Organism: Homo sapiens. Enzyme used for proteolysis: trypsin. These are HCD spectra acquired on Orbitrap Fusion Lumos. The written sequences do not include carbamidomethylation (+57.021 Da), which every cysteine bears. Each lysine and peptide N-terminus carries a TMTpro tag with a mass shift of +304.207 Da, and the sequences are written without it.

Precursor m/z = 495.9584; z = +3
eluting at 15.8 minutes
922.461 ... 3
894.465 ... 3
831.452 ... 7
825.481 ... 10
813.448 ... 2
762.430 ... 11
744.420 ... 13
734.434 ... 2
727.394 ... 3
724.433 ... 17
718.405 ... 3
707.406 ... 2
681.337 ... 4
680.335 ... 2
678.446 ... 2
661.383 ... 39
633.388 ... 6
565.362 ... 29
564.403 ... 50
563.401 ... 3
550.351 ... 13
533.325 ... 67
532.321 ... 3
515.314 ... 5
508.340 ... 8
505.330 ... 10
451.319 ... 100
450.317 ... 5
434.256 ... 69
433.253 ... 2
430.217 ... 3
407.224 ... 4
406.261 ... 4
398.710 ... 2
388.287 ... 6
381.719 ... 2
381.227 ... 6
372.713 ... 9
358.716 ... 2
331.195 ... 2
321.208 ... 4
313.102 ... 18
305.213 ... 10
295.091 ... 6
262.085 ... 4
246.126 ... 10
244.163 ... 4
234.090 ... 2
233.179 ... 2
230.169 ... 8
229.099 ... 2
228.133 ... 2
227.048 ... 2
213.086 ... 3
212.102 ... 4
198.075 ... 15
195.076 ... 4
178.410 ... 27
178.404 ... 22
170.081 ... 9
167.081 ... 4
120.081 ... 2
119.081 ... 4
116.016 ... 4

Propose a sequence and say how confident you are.
EVQTCLK (very strong)

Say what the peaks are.
451.32: y1, 434.26: b1, 533.33: b2, 564.40: y2, 661.38: b3, 724.43: y3, 744.42: b4-H2O, 762.43: b4, 305.21: intact tag, 505.33: a2, 825.48: y4, 633.39: a3, 515.31: b2-H2O, 262.09: internal-TC, 406.26: a1, 922.46: b5, 894.47: a5, 734.43: a4, 234.09: internal-TC-CO, 707.41: y3-NH3, 228.13: internal-VQ

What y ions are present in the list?
y1, y2, y3 and y4.